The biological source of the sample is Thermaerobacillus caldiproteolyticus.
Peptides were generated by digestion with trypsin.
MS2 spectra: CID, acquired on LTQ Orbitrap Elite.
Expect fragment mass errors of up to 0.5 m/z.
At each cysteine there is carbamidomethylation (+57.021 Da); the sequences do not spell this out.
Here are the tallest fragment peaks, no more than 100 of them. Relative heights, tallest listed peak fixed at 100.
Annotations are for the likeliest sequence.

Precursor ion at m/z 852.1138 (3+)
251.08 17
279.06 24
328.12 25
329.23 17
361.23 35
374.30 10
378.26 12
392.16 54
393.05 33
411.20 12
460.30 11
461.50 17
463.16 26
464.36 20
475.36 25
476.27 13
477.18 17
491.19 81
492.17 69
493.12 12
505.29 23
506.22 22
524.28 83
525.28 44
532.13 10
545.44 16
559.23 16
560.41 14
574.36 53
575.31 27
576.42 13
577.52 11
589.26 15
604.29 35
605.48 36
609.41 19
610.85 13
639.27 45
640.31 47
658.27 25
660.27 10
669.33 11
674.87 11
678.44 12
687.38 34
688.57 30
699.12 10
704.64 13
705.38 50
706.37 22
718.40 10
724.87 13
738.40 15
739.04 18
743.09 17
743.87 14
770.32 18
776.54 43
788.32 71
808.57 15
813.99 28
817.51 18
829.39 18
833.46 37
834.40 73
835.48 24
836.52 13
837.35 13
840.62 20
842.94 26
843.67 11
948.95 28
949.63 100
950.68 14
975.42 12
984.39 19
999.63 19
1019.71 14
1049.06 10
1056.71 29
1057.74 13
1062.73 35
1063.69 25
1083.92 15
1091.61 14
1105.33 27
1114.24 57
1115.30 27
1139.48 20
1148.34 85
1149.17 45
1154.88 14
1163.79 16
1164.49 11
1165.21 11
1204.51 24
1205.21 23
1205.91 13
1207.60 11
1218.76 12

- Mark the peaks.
  y5+ at 589.26, y6+ at 718.40, y8+ at 975.42, y9+ at 1062.73, y11+ at 1218.76, y14++ at 788.32, y17++ at 948.95, y18++ at 999.63, y19++ at 1056.71, y20++ at 1114.24, y21++ at 1163.79, b3+ at 328.12, b6+ at 658.27, b11+ at 1207.60, b11++ at 604.29, b21++ at 1148.34, y7-H2O+ at 829.39, b6-H2O+ at 640.31, y9+ M+1 at 1063.69

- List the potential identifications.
  DLVDNTPKPVKEGVSKEEAEEIK
Confidence: high

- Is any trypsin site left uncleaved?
  2, on the C-terminal side of K11 and K16.

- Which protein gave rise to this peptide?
  Large ribosomal subunit protein bL12 (rplL, A0A7W0C046), residues 87 to 109.

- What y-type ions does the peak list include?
  y5, y6, y8, y9, y11, y14, y17, y18, y19, y20 and y21.